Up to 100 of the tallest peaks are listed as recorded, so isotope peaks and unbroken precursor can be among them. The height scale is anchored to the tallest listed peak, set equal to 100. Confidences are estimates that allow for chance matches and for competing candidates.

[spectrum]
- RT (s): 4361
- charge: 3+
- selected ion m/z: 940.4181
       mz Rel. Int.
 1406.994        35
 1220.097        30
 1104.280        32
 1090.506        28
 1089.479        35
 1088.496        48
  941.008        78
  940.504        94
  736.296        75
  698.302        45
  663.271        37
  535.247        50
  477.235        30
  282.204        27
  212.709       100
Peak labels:
| m/z | ion |
|---|---|
| 535.247 | y5+ |
| 698.302 | y6+ +Y |
| 1088.496 | y9+ +YNL |
| 736.296 | b11++ |
| 663.271 | b10-NH3++ |
Match: NEK(+42.01)C(+57.02)HEHYTTEFLYNLYSSEGR [tentative]
Neutral mass: 2818.232 Da

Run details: Source organism: Mus musculus. Conditions of this sample: strain: 3T3-L1; material: differentiating adipocyte cells; extract: acetyl-lysine peptide immunoaffinity enrichment. Digestion protease: trypsin. What were the spectra measured on? Q Exactive HF.